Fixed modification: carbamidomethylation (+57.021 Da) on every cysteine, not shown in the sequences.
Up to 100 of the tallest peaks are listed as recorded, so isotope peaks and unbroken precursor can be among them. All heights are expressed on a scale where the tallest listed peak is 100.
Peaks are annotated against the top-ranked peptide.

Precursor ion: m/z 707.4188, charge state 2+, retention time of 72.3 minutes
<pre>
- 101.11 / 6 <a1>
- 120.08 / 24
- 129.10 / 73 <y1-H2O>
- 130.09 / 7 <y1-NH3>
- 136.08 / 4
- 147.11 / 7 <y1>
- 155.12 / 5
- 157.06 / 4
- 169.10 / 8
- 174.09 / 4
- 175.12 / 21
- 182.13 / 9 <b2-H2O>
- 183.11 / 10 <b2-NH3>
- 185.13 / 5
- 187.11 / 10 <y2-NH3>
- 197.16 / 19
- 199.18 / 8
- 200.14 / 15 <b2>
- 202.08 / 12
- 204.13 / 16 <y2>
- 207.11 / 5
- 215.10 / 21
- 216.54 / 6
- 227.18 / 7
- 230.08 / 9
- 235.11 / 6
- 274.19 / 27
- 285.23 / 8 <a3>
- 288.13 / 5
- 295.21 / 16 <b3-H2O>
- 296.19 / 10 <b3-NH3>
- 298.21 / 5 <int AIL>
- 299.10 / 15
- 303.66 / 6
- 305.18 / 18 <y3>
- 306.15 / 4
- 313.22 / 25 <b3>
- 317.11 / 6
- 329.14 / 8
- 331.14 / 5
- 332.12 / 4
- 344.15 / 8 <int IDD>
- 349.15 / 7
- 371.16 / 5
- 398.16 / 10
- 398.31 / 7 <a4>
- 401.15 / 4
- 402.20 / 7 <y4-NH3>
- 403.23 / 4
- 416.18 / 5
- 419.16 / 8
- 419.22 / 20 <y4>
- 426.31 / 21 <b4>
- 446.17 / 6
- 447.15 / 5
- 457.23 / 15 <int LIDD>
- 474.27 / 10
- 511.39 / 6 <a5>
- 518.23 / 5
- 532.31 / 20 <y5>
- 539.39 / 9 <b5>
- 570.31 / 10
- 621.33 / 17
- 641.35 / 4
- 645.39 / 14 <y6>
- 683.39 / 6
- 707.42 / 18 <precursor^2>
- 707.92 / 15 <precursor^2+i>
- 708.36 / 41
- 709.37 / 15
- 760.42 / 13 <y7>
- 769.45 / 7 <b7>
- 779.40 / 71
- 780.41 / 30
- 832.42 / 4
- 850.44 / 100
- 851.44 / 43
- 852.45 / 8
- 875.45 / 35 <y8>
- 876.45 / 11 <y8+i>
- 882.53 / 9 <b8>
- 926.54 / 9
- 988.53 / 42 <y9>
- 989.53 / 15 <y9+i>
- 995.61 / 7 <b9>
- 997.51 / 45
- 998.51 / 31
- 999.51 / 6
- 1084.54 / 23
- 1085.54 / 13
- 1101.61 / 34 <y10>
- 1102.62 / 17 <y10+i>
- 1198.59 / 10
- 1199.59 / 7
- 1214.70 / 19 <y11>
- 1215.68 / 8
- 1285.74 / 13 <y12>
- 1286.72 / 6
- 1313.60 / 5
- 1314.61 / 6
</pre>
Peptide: KAILIDDILNTGK
Conf.: 99%
Modified residues: none
Formula: C63H112N16O20
Theoretical neutral mass: 1412.8239 Da
Intensity explained: 42%
Backbone bonds with an ion: 12 of 12
Protein match: Putative ribose-phosphate pyrophosphokinase 2 (prs2, Q8DU94)
Location: 221-233
Species: Streptococcus mutans
Precursor neutral mass: 1412.823 Da
Stretches of unproven order: none
Probably mixed in: VDNSFAASFAEVR (2+), giving y1 175.12, b2 215.10, y2 274.19, b3 329.14, y3 403.23, b4 416.18, y4 474.27, y5 621.33, y6 708.36, y7 779.40, y8 850.44, y9 997.51, y10 1084.54, y11 1198.59, y12 1313.60

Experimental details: Source species: Streptococcus mutans serotype C. Sample details: material: cytoplasmic membrane; medium: Terleckyj defined medium; genotype: wild type. The digestion used trypsin. MS used: Q Exactive HF.